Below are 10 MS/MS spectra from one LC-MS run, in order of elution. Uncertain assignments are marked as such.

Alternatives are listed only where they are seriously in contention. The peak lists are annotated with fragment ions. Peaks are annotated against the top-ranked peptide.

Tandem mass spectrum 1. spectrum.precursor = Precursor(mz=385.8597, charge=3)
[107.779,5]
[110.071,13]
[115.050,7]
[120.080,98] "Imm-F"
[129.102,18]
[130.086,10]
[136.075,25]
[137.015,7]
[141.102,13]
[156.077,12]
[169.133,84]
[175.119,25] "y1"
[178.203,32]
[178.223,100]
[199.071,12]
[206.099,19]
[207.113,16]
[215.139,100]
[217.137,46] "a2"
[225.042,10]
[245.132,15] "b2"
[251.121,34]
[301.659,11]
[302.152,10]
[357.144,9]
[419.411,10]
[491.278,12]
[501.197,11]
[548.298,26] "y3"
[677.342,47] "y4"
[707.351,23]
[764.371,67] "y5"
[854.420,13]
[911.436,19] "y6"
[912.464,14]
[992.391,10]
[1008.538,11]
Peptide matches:
#1 IMFSEMK(gg)R 99%
Elemental formula: C49H82N14O14S2
Taxon: Homo sapiens
Measured neutral mass: 1154.557 Da

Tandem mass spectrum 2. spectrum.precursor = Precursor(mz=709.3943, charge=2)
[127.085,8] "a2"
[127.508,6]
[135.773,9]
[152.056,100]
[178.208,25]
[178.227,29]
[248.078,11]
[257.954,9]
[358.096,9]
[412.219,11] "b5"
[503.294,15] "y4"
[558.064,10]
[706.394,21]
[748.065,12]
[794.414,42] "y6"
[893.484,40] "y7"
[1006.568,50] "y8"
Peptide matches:
#1 GPSGLLVYQGK(gg)GK 80%
#2 GPSGLLVYQGKGK(gg) 10%
Taxon: Homo sapiens
Measured neutral mass: 1416.774 Da

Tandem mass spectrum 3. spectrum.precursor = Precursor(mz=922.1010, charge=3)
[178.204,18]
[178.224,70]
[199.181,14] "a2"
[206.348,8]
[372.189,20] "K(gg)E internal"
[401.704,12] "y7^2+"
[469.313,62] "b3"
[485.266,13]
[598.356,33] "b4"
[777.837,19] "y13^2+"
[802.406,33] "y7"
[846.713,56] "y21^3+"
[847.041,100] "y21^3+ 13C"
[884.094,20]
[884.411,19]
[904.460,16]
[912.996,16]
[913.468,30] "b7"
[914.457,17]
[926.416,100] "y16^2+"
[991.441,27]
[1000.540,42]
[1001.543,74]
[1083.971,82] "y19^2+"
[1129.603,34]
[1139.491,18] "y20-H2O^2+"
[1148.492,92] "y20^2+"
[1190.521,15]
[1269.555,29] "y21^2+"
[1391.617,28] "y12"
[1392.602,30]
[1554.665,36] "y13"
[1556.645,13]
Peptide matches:
#1 LLK(gg)EGEEPTVYSDEEEPKDESAR 90%
Elemental formula: C116H182N30O48
Taxon: Homo sapiens
Measured neutral mass: 2763.281 Da

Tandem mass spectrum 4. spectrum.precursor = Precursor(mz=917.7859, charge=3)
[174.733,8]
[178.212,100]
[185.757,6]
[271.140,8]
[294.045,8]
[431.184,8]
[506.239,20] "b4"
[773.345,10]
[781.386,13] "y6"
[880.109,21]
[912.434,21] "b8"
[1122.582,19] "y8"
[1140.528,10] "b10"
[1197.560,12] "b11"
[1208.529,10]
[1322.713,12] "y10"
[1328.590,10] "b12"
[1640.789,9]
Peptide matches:
#1 (ac)-SYGRPPPDVEGMTSLK(gg)VDNLTYR 90%
Elemental formula: C119H187N33O40S
Taxon: Homo sapiens
Measured neutral mass: 2750.336 Da

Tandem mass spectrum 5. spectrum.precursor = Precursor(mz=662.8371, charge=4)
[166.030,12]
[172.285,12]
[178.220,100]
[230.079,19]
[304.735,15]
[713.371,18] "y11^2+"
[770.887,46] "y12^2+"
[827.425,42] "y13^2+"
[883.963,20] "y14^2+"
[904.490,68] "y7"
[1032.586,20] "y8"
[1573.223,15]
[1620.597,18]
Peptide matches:
#1 YM(ox)ETVK(gg)LLDYTEKPLYENLR 90%
Elemental formula: C119H186N28O38S
Taxon: Homo sapiens
Measured neutral mass: 2647.319 Da

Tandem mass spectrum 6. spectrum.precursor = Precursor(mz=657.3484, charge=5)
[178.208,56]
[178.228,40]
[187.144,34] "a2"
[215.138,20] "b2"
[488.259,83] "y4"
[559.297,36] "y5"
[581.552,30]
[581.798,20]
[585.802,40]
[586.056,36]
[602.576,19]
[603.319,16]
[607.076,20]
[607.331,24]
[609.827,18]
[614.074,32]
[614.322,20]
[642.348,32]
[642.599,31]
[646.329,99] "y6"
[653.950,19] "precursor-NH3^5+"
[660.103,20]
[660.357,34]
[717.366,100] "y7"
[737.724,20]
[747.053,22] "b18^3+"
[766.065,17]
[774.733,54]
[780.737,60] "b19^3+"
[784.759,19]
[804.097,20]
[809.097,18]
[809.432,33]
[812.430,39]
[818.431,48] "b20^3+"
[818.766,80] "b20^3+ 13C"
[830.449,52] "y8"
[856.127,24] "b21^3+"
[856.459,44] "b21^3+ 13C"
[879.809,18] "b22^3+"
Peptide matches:
#1 TIVHESERLEALK(gg)HALHC(cam)TILASAGQQR 90%
Elemental formula: C139H232N46O44S
Taxon: Homo sapiens
Measured neutral mass: 3281.706 Da

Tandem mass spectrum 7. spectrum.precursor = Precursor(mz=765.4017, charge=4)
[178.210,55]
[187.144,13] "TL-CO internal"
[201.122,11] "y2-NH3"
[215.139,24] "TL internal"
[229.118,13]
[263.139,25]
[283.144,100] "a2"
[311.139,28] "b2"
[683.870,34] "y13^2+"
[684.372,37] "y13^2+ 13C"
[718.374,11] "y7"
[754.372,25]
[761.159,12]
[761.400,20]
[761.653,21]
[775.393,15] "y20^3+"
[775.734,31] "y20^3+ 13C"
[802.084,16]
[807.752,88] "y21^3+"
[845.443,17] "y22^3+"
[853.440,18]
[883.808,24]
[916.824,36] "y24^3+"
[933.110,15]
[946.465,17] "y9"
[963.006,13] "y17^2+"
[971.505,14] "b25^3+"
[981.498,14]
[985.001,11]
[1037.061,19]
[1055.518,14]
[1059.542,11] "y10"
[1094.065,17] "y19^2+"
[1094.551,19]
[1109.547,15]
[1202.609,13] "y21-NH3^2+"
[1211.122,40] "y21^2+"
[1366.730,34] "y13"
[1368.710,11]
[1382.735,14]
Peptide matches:
#1 FYTLIPHDFGMK(gg)KPPLLNNADSVQAK 55%
#2 FYTLIPHDFGMKK(gg)PPLLNNADSVQAK 35%
Taxon: Homo sapiens
Measured neutral mass: 3057.578 Da

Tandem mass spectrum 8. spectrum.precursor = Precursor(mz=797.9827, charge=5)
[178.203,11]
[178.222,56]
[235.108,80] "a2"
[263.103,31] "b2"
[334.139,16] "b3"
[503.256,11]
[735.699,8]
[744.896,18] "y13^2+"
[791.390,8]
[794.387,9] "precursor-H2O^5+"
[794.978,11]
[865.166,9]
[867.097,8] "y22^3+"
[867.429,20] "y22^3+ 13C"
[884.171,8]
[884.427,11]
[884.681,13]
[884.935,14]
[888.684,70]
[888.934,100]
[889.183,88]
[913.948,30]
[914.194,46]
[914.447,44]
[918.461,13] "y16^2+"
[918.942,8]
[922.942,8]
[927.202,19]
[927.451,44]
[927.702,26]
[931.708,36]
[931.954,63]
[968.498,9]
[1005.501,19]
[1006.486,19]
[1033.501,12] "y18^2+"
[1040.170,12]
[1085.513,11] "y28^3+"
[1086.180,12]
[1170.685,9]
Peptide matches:
#1 DFATPSLHTSDQSPGK(gg)HMVTMDGVREEDLAPFSLR 60%
Measured neutral mass: 3984.877 Da

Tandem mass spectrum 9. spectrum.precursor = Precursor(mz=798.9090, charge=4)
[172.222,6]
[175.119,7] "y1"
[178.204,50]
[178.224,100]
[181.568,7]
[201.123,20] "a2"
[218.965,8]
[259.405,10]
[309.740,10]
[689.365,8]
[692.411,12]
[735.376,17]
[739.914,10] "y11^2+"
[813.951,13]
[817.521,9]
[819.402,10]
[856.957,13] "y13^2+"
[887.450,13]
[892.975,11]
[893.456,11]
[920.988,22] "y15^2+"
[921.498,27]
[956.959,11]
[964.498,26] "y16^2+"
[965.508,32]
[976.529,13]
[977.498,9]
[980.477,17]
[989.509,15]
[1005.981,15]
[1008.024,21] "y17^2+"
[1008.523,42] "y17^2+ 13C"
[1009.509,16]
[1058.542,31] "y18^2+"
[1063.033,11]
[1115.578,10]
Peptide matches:
#1 EVFTK(gg)NMLTSSGASFTYVKEIEVWRR 90%
Elemental formula: C143H222N38O43S
Taxon: Homo sapiens
Measured neutral mass: 3191.607 Da

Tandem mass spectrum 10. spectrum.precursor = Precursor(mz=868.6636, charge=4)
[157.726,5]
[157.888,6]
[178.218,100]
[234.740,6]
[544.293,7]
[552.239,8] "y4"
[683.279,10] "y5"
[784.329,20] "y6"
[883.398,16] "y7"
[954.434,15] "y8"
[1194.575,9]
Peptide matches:
#1 KK(gg)MDLIDLEDETIDAEVMNSLAVTMDDFR 30%
#2 K(gg)KMDLIDLEDETIDAEVMNSLAVTMDDFR 25%
Measured neutral mass: 3470.625 Da

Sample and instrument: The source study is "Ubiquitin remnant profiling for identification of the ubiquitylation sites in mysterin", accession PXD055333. The material is from Homo sapiens. The study maps ubiquitylation sites in the ubiquitin ligase mysterin by ubiquitin remnant (K-ε-GG) profiling. HEK293T cells transiently expressed FLAG-tagged wild-type mysterin or its RING finger, RZ finger, ATPase, or combined mutants, or an empty mock control, each in duplicate. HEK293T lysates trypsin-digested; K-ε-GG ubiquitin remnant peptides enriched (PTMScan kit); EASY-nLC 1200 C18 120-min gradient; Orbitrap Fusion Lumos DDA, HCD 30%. The digesting enzyme was trypsin. Mass spectrometer: Orbitrap Fusion Lumos. Fragmentation method: HCD.